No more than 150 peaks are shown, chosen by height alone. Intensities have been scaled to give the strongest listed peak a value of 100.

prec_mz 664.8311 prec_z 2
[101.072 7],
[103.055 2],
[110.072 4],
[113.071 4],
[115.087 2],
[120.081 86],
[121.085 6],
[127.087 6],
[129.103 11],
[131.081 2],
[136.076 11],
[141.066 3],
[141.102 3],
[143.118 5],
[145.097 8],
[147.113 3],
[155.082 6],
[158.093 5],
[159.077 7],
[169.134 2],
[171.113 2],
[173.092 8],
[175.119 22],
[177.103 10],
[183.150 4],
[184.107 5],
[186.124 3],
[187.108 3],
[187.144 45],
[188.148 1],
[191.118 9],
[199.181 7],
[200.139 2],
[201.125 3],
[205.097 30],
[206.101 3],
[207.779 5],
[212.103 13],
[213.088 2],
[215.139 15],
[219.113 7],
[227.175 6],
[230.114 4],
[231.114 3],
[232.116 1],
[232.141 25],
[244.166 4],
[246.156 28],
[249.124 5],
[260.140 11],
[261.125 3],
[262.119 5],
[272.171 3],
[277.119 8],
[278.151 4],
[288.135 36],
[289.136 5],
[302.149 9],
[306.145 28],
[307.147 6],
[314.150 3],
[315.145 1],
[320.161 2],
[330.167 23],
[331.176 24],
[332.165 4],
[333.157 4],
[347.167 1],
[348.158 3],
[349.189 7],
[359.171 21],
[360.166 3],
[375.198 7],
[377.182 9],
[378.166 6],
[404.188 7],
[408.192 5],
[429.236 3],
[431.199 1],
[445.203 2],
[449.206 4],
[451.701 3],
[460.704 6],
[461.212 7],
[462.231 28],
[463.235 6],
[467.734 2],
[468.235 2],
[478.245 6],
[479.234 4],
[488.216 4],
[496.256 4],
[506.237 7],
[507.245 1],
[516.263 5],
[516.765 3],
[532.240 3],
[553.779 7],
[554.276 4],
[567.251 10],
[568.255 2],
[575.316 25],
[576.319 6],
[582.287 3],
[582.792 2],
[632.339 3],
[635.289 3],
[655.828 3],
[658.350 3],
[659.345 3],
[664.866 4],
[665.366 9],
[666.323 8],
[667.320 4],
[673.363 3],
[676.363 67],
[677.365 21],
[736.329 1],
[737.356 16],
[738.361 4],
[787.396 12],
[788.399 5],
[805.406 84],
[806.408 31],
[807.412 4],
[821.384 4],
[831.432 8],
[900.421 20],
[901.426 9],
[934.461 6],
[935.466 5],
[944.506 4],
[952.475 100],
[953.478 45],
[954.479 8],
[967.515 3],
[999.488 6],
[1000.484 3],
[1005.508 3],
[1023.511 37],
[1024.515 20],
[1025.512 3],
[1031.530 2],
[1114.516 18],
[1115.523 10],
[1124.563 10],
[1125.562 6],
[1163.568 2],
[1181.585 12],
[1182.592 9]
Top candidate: FGTAFETLSEAR, 99%
Modified residues: none
Chemical formula: C59H89N15O20
Calculated mass: 1327.6408 Da
Precursor mass error: +5.1 ppm
Cleavages seen: 11 of 11
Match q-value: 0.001
Precursor neutral mass: 1327.648 Da
Identified fragments: 120.081 (immonium F) | 121.085 (immonium F isotope) | 131.081 (internal GT-CO) | 141.066 (internal GT-H2O) | 145.097 (internal TA-CO) | 155.082 (internal TA-H2O) | 158.093 (y1-NH3) | 159.077 (internal GT) | 173.092 (internal TA) | 175.119 (y1) | 177.103 (a2) | 191.118 (internal AF-CO) | 201.125 (internal LS) | 205.097 (b2) | 206.101 (b2 isotope) | 212.103 (internal GTA-H2O) | 219.113 (internal AF) | 230.114 (internal GTA) | 246.156 (y2) | 249.124 (internal FE-CO) | 277.119 (internal FE) | 278.151 (a3) | 288.135 (b3-H2O) | 289.136 (b3-H2O isotope) | 302.149 (internal TAF-H2O) | 306.145 (b3) | 307.147 (b3 isotope) | 320.161 (internal TAF) | 348.158 (internal AFE) | 349.189 (a4) | 359.171 (b4-H2O) | 375.198 (y3) | 377.182 (b4) | 378.166 (internal FET) | 445.203 (y4-NH3) | 449.206 (internal TAFE) | 462.231 (y4) | 463.235 (y4 isotope) | 467.734 (y8-H2O++) | 468.235 (y8-H2O++ isotope) | 506.237 (b5-H2O) | 507.245 (b5-H2O isotope) | 553.779 (y10-H2O++) | 554.276 (y10-H2O++ isotope) | 575.316 (y5) | 576.319 (y5 isotope) | 582.287 (y11-H2O++) | 582.792 (y11-H2O++ isotope) | 635.289 (b6-H2O) | 655.828 (parent-H2O++) | 658.350 (y6-H2O) | 676.363 (y6) | 677.365 (y6 isotope) | 736.329 (b7-H2O) | 787.396 (y7-H2O) | 788.399 (y7-H2O isotope) | 805.406 (y7) | 806.408 (y7 isotope) | 807.412 (y7 2nd isotope) | 934.461 (y8-H2O) | 935.466 (y8-H2O isotope) | 952.475 (y8) | 953.478 (y8 isotope) | 954.479 (y8 2nd isotope) | 1005.508 (y9-H2O) | 1023.511 (y9) | 1024.515 (y9 isotope) | 1025.512 (y9 2nd isotope) | 1124.563 (y10) | 1125.562 (y10 isotope) | 1163.568 (y11-H2O) | 1181.585 (y11) | 1182.592 (y11 isotope)
Apparently also in the isolation window: TIDVYAVYGDGR (2+), giving 215.139 (b2) | 232.141 (y2) | 330.167 (b3) | 347.167 (y3) | 404.188 (y4) | 429.236 (b4) | 567.251 (y5) | 666.323 (y6) | 737.356 (y7) | 900.421 (y8) | 999.488 (y9) | 1114.516 (y10)

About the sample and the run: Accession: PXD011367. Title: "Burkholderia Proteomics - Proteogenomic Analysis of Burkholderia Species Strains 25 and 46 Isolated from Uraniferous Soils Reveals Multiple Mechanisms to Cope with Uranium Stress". Sample origin: Burkholderia sp. H5.7(2011). Experimental condition: strain: SRS-46; genome: SAMN08567954; material: cells; treatment: untreated (no uranium); dose: 0 µM uranium; time: 1 day; medium: 4 M medium with 0.04% yeast extract. The sample was digested using trypsin. MS used: Q Exactive.